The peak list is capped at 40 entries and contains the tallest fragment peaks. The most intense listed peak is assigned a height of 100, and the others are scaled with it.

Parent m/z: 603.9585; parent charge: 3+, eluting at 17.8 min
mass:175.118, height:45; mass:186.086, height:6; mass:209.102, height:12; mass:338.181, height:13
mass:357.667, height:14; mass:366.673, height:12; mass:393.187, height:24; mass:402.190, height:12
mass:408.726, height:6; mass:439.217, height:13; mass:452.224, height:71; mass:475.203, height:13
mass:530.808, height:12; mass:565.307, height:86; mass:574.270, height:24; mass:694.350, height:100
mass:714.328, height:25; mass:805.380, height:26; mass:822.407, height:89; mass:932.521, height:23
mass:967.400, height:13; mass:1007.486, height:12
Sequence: AHHEVGTAGQQEINYR
Confidence: high
Modifications: none | Elemental formula: C76H116N26O26 | Monoisotopic mass: 1808.8554 Da | Error: -1.0 ppm | Stretches of unproven order: A1-H2, H3-E4, G6-T7, G9-Q10
Peak identities:
mass:175.118, height:45, ion:y1; mass:186.086, height:6, ion:internal GQ; mass:209.102, height:12, ion:b2; mass:338.181, height:13, ion:y2
mass:357.667, height:14, ion:b7-H2O++; mass:366.673, height:12, ion:b7++; mass:393.187, height:24, ion:b8-H2O++; mass:402.190, height:12, ion:b8++
mass:408.726, height:6, ion:n/a; mass:439.217, height:13, ion:n/a; mass:452.224, height:71, ion:y3; mass:475.203, height:13, ion:b4
mass:530.808, height:12, ion:n/a; mass:565.307, height:86, ion:y4; mass:574.270, height:24, ion:b5; mass:694.350, height:100, ion:y5
mass:714.328, height:25, ion:b7-H2O; mass:805.380, height:26, ion:y6-NH3; mass:822.407, height:89, ion:y6; mass:932.521, height:23, ion:n/a
mass:967.400, height:13, ion:n/a; mass:1007.486, height:12, ion:y8

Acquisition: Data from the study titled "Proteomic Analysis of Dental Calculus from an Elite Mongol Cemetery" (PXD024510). Experimental condition: organism: Homo sapiens; material: dental calculus (archaeological); extract: SP3 protein extraction, trypsin digest. Protease for the digest: trypsin. Acquired on Q Exactive.